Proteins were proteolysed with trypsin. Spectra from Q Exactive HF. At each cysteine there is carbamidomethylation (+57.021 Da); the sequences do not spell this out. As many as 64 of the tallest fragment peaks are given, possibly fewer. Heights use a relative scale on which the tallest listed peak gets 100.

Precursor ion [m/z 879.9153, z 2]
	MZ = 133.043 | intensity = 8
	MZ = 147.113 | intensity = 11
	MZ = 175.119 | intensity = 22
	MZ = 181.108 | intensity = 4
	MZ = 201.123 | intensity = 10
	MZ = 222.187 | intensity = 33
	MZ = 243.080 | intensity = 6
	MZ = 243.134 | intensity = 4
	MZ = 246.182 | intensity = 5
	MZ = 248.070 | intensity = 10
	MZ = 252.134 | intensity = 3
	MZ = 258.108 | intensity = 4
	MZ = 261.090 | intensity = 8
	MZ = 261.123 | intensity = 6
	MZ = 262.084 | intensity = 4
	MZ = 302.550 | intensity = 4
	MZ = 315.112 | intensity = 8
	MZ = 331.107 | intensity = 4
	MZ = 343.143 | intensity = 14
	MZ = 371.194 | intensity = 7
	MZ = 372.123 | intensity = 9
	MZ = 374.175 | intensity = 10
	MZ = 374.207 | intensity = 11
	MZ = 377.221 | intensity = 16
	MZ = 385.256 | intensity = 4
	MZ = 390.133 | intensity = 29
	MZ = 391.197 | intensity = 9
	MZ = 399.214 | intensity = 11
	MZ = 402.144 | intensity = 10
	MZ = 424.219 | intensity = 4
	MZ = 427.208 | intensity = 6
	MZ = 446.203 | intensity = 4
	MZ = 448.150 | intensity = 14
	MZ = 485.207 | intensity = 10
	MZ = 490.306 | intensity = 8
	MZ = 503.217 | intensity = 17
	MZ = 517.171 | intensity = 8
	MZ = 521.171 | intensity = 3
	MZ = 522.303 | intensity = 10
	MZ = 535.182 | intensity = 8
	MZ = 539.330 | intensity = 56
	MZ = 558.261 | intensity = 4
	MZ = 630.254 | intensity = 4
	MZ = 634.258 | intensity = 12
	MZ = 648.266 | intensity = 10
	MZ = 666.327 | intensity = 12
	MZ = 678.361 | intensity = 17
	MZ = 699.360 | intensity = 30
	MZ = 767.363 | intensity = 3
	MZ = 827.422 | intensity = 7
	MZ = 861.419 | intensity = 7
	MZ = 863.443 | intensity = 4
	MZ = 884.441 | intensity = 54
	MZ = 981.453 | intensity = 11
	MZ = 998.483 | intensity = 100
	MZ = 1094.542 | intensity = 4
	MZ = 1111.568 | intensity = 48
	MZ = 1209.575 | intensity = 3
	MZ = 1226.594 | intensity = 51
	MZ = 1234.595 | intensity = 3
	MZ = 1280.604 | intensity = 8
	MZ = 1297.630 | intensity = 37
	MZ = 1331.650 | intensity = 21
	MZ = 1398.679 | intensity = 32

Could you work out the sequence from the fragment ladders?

Since the precursor at m/z 879.9153 has charge 2+, its neutral mass is 1757.816 Da.

y ions: C-terminus first, starting mass water plus a proton (19.018):
y1 175.119: +156.101 = R
y3 385.256: +210.137 = possibly L/I + P
y5 539.330: +154.074 = possibly G + P
y6 699.360: +160.030 = C(+57.02)
y7 827.422: +128.062 = Q
y8 884.441: +57.019 = G
y9 998.483: +114.042 = N
y10 1111.568: +113.085 = L/I
y11 1226.594: +115.026 = D
y12 1297.630: +71.036 = A
y13 1398.679: +101.049 = T
Difference between MH+ and the last y ion: 360.14 = a gap (residues unknown)

b ions: N-terminus first, starting mass one proton (1.007):
b2 201.123: +200.116 = possibly L/I + S, or T + V
b 648.266: +447.143 = a gap (residues unknown)

From b 201.123, y 1398.679 and the neutral mass: 160.03 = C(+57.02)

What the steps support is [200.116 Da]CTADLNGQC[154.074 Da][210.137 Da]R; they leave the rest open. I and L are not distinguished.

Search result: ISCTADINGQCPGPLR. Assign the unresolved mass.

IS accounts for the 200.116 gap (calc. 200.116).
PG accounts for the 154.074 gap (calc. 154.074).
PL accounts for the 210.137 gap (calc. 210.137).
Peptide mass: 1757.819 Da (calculated).

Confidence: 0.99
Annotation: imm(C(cam)) (133.043), y1 (175.119), b2 (201.123), internal SC (248.070), internal PGP (252.134), internal CT (262.084), internal CPG (315.112), b3-H2O (343.143), y3 (385.256), internal CTAD (448.150), y5-NH3 (522.303), y5 (539.330), b6-H2O (630.254), b6 (648.266), y6 (699.360), y7 (827.422), y8 (884.441), y9-NH3 (981.453), y9 (998.483), y10-NH3 (1094.542), y10 (1111.568), y11-NH3 (1209.575), y11 (1226.594), y12-NH3 (1280.604), y12 (1297.630), y13 (1398.679)